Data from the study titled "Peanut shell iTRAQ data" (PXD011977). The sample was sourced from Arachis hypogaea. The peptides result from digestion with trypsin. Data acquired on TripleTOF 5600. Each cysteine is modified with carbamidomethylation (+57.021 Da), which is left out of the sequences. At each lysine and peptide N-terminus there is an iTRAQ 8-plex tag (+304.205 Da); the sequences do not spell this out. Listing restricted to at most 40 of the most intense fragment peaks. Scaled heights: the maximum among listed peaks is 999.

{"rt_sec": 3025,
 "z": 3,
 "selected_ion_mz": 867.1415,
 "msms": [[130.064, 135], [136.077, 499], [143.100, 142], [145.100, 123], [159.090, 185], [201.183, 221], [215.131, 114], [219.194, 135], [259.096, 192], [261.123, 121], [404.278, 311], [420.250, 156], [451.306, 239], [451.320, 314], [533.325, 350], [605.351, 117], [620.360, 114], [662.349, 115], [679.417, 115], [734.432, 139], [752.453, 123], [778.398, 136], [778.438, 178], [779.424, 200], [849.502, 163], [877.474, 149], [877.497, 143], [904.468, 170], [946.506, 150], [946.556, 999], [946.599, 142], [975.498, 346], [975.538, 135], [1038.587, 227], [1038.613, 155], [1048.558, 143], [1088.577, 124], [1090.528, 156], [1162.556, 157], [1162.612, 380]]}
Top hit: DLPVMDITGSLDPYVEVK
Conf.: high, 90%
Other possibilities: n/a
Modified residues: only the fixed ones | Monoisotopic mass: 2598.4076 Da | Precursor error: -1.9 ppm | Backbone bonds with an ion: 6 of 17 | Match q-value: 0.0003 | Observed mass: 2598.403 Da | Residues whose order the peaks leave open: D1-L2, P3-D6, T8-D12, P13-V15, E16-V17
Explained peaks: 451.32: y1+, 679.42: y3+, 1038.61: y6+, 533.33: b2+, 975.50: b6+, 1088.58: b7+, 136.08: Imm-Y